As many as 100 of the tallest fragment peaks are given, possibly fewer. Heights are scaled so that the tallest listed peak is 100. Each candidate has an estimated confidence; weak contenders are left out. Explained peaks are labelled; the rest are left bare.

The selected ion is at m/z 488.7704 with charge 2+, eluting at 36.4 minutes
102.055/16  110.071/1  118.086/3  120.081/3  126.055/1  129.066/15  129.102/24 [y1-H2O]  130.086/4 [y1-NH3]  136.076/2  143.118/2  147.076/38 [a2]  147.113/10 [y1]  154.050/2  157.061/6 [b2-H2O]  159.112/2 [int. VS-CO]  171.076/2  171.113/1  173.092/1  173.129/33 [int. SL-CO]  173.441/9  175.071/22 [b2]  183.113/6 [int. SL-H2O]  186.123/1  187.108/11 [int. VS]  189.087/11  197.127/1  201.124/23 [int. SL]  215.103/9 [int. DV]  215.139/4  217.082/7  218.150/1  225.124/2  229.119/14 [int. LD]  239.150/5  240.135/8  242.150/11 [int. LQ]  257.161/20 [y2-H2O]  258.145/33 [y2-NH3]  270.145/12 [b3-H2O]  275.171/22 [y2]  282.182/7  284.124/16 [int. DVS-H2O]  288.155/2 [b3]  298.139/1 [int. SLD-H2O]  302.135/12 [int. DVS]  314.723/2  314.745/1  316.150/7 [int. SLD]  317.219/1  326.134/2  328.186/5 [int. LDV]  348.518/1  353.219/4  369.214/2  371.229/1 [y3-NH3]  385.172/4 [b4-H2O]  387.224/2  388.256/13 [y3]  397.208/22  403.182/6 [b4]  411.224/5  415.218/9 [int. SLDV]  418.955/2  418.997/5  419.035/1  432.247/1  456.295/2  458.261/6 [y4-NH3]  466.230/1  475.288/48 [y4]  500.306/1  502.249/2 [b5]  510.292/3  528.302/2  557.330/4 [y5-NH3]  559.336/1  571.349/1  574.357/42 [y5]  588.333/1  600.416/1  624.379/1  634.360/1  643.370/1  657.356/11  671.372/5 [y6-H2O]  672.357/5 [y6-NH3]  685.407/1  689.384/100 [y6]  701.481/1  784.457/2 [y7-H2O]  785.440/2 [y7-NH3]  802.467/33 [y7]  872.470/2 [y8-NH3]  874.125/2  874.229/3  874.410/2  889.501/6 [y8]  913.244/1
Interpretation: SSLDVSLQK (99%)
Formula: C41H73N11O16 | Error: +2.6 ppm | Cleavages seen: 8 of 8 | Protein match: Centrosomal P4.1-associated protein (CPAP, Q9HC77) | Neutral mass: 975.526 Da

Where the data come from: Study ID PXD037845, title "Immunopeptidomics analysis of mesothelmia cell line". The sample was obtained from Homo sapiens. These are peptides measured without any protease digest. Mass spectrometer used: Orbitrap Fusion.